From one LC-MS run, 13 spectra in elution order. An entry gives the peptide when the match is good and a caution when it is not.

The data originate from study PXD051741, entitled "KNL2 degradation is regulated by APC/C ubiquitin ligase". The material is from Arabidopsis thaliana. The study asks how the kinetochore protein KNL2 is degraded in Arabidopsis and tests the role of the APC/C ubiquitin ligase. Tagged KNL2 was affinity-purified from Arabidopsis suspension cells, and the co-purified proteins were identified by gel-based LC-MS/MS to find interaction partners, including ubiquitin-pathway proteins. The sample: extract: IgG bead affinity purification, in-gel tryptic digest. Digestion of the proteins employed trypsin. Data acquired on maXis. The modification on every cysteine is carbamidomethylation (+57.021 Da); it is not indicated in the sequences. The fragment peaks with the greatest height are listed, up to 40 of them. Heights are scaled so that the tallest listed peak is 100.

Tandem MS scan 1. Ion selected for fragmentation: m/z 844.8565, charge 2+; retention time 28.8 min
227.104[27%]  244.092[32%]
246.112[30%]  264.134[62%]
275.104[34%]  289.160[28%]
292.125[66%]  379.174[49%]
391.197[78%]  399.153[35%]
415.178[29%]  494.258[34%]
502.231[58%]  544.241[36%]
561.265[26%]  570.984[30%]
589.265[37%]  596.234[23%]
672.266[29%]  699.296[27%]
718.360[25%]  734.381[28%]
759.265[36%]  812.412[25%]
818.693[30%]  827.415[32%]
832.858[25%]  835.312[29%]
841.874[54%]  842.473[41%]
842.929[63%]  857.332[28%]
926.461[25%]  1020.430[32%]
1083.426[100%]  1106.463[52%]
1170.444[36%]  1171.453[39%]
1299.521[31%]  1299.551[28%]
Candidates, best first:
* QYVQSPEVM(+15.99)EM(+15.99)CR - fairly confident, 90%
Error: -1.2 ppm
Matched peaks: a2 at 264.134; b2-NH3 at 275.104; b3 at 391.197; b4-NH3 at 502.231; b5-NH3 at 589.265; y11(2+) at 699.296; y6 at 857.332; y8 at 1083.426; y9-CH4SO at 1106.463

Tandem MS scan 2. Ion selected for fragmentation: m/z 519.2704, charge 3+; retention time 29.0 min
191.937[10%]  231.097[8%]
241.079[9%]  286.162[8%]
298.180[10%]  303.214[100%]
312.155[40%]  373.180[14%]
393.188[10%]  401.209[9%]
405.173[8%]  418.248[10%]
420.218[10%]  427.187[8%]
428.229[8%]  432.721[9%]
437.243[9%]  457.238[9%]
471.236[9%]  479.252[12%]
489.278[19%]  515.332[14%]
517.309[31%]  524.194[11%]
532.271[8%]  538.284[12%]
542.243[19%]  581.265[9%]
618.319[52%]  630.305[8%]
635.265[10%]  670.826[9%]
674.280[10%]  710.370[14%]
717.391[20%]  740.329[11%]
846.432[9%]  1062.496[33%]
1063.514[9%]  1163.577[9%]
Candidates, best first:
* VPTPVDTEVEADKR - confident, 99%
Error: +0.3 ppm
Matched peaks: int TE at 231.097; b3 at 298.180; y2 at 303.214; int PVD at 312.155; y3-NH3 at 401.209; y3 at 418.248; y4 at 489.278; int PVDTE at 542.243; y5 at 618.319; b7 at 710.370; y6 at 717.391; y7 at 846.432; y9 at 1062.496

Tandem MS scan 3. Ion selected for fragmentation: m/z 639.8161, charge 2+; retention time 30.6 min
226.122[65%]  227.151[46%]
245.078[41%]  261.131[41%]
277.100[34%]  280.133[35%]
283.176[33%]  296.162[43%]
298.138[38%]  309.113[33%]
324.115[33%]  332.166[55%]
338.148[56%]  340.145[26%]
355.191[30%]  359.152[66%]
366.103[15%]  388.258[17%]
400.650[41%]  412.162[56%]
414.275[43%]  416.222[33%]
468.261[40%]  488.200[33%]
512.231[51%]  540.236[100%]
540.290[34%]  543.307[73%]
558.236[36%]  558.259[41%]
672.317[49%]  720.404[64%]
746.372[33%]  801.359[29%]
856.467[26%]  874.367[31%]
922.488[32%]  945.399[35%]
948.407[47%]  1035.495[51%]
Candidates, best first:
* DKDEAIEM(+15.99)LAK - confident, 99%
Error: +0.3 ppm
Matched peaks: b2-H2O at 226.122; b3 at 359.152; b4 at 488.200; b10-NH3(2+) at 558.259; b6 at 672.317; y6 at 720.404; b7 at 801.359; b8 at 948.407; y9 at 1035.495

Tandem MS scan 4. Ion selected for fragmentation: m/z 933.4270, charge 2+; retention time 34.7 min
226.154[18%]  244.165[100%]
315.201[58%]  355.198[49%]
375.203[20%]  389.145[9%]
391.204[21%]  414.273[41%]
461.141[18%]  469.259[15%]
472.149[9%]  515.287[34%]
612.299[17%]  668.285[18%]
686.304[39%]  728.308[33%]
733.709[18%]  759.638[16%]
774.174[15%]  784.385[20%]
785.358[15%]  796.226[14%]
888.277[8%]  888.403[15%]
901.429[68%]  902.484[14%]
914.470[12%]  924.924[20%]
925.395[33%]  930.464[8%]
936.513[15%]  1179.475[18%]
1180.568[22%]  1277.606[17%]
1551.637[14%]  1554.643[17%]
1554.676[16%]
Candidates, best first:
* KPESEDVFM(+15.99)EEDVAPK - fairly confident, 90%
Error: -0.3 ppm
Matched peaks: b2 at 226.154; y2 at 244.165; y3 at 315.201; b3 at 355.198; y4 at 414.273; b6-H2O at 668.285; b6 at 686.304; b7 at 785.358; prec-CH4SO(2+) at 901.429; prec-NH3(2+) at 924.924; y10 at 1180.568; b13 at 1551.637

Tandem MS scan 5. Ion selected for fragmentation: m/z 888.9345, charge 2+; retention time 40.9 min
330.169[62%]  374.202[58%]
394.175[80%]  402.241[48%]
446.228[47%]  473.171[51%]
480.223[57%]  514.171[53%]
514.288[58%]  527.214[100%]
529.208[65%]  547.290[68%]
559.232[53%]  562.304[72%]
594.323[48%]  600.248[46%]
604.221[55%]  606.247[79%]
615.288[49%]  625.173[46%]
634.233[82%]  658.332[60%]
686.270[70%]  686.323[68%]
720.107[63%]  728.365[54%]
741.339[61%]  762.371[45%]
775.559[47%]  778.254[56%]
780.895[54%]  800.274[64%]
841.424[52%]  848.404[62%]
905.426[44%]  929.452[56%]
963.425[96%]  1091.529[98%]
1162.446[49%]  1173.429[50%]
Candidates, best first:
* SELENLKDEATTAAER - fairly confident, 90%
Error: +0.4 ppm
Matched peaks: b3 at 330.169; y4 at 446.228; y5 at 547.290; b6 at 686.323; b14-H2O(2+) at 728.365; y14(2+) at 780.895; y8 at 848.404; b8 at 929.452; y9 at 963.425; y10 at 1091.529

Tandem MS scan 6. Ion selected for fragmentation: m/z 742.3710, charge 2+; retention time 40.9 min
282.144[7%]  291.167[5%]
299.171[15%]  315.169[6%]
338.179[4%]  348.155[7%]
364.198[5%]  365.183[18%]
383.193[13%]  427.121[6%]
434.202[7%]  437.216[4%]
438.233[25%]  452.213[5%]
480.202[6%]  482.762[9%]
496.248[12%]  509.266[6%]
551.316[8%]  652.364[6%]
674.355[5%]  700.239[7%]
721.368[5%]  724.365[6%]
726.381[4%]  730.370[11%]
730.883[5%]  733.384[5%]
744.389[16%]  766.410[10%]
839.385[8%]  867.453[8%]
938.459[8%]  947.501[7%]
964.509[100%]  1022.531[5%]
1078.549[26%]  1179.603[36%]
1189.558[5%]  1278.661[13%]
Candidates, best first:
* ADLHHLGM(+15.99)FLEGK - tentative, 60%
* another sequence or form - tentative, 40%
Matched peaks: b3-H2O at 282.144; y3-H2O at 315.169; b4 at 437.216; b7-H2O at 726.381; y7-CH4SO at 733.384; b7 at 744.389

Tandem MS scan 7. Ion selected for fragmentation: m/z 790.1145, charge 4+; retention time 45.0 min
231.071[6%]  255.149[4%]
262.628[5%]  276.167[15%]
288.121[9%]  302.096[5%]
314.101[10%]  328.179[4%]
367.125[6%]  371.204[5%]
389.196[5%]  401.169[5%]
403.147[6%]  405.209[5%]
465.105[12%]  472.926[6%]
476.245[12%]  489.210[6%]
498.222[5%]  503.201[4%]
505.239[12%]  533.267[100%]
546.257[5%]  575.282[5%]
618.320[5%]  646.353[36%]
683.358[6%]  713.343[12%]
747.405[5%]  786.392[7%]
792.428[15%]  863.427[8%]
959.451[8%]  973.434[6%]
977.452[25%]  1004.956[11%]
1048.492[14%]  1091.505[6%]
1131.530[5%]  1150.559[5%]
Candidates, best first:
* LPHFAM(+15.99)PPEITRDDENETADDTLGAETR - fairly confident, 90%
Error: -0.5 ppm
Matched peaks: y2 at 276.167; int ADD at 302.096; int TADD at 403.147; y3 at 405.209; y4 at 476.245; y5 at 533.267; b14(3+) at 546.257; y6 at 646.353; b6 at 713.343; y7 at 747.405; y9-H2O at 959.451; y9 at 977.452; b17(2+) at 1004.956; y10 at 1048.492; y11-H2O at 1131.530

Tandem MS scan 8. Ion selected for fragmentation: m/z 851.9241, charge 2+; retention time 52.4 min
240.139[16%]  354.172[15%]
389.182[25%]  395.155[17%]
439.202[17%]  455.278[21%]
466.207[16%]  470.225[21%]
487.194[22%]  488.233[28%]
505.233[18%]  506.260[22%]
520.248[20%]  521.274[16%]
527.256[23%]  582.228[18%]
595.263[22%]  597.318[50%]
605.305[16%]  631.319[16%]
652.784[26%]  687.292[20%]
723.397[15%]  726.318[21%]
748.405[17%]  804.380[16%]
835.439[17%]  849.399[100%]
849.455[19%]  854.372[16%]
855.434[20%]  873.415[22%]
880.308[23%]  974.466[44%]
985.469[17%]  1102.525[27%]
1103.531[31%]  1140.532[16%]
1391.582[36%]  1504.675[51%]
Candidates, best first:
* TDGTLLQTFEGHLDR - fairly confident, 90%
Error: +0.8 ppm
Matched peaks: b5-H2O at 470.225; b5 at 488.233; y7 at 873.415; y8 at 974.466; y9 at 1102.525; y9 13C at 1103.531

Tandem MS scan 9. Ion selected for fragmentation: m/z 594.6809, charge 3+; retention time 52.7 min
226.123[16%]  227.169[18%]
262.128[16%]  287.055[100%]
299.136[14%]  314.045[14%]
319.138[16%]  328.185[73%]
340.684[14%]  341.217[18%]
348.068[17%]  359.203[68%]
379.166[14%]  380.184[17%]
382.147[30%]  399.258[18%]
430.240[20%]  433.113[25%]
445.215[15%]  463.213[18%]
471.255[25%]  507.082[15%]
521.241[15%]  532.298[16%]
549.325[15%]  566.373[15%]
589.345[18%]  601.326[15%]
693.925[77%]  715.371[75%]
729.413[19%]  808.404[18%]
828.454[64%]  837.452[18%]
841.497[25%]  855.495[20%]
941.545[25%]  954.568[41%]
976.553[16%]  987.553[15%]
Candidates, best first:
* KPIVQQFLLNEIPSR - fairly confident, 90%
Error: +0.5 ppm
Matched peaks: int IVQ at 341.217; y3 at 359.203; b5 at 566.373; y5 at 601.326; y6 at 715.371; y7 at 828.454; b7 at 841.497; y8 at 941.545; b8 at 954.568

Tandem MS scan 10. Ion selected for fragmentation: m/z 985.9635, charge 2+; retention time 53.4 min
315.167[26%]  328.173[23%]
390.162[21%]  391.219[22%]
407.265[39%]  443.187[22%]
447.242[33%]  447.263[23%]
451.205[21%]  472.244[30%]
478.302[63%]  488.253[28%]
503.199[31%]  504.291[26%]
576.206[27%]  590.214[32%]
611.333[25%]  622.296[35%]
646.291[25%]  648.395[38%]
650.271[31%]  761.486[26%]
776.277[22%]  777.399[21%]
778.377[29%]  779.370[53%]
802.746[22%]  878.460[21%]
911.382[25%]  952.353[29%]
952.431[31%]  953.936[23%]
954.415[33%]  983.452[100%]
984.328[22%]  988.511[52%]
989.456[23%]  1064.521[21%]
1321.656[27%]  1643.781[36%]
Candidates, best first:
* AQQDM(+15.99)GETM(+15.99)GELGLAFIK - fairly confident, 90%
Error: -0.0 ppm
Matched peaks: y3 at 407.265; b4 at 443.187; y4 at 478.302; b5 at 590.214; y6 at 648.395; y7 at 761.486; b7 at 776.277; y15 at 1643.781

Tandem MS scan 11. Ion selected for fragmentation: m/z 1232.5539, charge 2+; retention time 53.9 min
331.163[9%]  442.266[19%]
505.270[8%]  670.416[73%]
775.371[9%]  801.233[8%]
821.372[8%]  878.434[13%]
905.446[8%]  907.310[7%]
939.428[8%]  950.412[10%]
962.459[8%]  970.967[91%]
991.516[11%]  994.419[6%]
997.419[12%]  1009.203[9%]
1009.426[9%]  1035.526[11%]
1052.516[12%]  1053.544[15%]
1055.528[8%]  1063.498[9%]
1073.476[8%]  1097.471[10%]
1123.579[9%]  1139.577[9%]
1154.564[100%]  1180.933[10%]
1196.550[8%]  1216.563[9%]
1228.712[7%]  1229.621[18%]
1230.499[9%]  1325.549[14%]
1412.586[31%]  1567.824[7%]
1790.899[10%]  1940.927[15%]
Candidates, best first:
* AYSSGSSVSLISPDEM(+15.99)EGFEDIK - tentative, 60%
* another sequence or form - tentative, 40%
Matched peaks: b10 at 939.428; b11 at 1052.516; b12 at 1139.577; y11 at 1325.549; y12 at 1412.586

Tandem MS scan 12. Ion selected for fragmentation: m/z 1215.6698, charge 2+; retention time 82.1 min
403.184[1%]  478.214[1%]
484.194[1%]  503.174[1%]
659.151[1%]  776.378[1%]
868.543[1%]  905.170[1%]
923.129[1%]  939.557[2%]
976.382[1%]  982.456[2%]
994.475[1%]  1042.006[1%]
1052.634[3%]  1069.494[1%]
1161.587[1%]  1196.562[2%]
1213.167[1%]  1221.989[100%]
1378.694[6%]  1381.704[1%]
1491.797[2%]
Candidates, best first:
* SEALLQLLALPVISPSAIEYM(+15.99)R - tentative, 60%
* another sequence or form - tentative, 40%
Matched peaks: b9 at 939.557; y8 at 982.456; b10 at 1052.634; y9 at 1069.494; y12 at 1378.694; y13 at 1491.797

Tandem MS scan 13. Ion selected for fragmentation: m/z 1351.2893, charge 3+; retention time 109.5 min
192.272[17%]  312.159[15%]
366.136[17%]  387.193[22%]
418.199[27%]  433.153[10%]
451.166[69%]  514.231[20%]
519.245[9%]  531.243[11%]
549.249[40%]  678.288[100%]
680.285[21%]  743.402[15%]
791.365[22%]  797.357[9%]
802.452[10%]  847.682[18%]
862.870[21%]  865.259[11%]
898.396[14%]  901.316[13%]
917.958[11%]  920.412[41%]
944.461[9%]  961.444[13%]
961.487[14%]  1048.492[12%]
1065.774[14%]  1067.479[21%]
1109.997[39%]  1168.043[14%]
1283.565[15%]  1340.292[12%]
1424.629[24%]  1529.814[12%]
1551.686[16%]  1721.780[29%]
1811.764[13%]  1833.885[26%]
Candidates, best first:
* VIDLDEEFSANWMAVIFFISGNEGNWFEIEMNER - fairly confident, 90%
Error: +0.4 ppm
Taxon: Homo sapiens
Matched peaks: y3 at 418.199; int FEIE at 519.245; y4-H2O at 531.243; y4 at 549.249; y5 at 678.288; y6 at 791.365; y14(2+) at 862.870; y7 at 920.412; b8 at 961.444; b9 at 1048.492; y8 at 1067.479; y18(2+) at 1109.997; y11 at 1424.629; y15 at 1811.764; b16 at 1833.885